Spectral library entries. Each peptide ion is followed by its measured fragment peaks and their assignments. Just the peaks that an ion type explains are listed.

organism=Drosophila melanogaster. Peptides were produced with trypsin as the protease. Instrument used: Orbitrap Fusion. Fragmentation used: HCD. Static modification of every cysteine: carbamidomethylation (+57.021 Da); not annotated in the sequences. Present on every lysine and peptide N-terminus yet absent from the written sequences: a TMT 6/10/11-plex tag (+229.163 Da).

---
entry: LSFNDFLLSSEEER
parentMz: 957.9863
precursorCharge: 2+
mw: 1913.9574
mz: [1110.547, 1109.545, 1066.574, 954.494, 953.492, 949.478, 849.393, 806.424, 736.310, 549.359, 433.204, 430.286, 377.144, 343.253, 315.259, 304.161, 230.169, 175.119, 158.092, 120.081]
intensity: [32, 28, 13, 21, 20, 11, 9, 42, 10, 7, 14, 18, 7, 28, 24, 33, 100, 51, 9, 25]
label: ["y9 isotope", "y9", "b7", "b6 isotope", "b6", "prec-NH3 2+", "y7", "b5", "y6", "a3", "y3", "b2", "internal FND", "b1", "a1", "y2", "cleaved tag", "y1", "y1-NH3", "immonium F"]
Assignment confidence: 99%

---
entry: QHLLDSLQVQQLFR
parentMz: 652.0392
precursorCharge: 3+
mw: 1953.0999
mz: [790.454, 691.390, 608.370, 495.287, 462.259, 453.255, 435.270, 418.744, 358.228, 305.160, 304.689, 248.147, 230.170, 175.119, 120.081, 110.071]
intensity: [37, 22, 29, 100, 14, 15, 11, 32, 39, 9, 20, 43, 22, 25, 32, 32]
label: ["y6", "y5", "b3", "b2", "b6 2+", "b6-H2O 2+", "y3", "b5 2+", "b1", "y2-NH3", "b3 2+", "b2 2+", "cleaved tag", "y1", "immonium F", "immonium H"]
Assignment confidence: 99%